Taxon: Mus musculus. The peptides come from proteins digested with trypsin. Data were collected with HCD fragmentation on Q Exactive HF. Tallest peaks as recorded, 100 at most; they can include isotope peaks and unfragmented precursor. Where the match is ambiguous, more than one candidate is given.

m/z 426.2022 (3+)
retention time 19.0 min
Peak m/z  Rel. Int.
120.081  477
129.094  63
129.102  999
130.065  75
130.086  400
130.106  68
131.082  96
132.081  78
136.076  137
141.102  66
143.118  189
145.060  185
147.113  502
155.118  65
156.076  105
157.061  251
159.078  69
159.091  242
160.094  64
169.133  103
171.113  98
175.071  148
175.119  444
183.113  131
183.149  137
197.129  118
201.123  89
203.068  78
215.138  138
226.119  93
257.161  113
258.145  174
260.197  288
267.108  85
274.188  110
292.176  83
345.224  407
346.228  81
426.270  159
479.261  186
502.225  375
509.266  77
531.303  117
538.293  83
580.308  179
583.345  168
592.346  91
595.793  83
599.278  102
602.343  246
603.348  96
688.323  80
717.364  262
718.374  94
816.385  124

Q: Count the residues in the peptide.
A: The peptide is 12 residues long.

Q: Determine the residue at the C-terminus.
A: Arginine, symbol R.

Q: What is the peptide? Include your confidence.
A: SGDGDKDAWAVR, firm

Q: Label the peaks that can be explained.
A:
145.060 b2
159.091 imm. W
160.094 imm. W isotope
175.119 y1
257.161 y2-NH3
274.188 y2
345.224 y3
346.228 y3 isotope
509.266 y9++
531.303 y4
602.343 y5
603.348 y5 isotope
717.364 y6
718.374 y6 isotope

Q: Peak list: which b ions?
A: b2.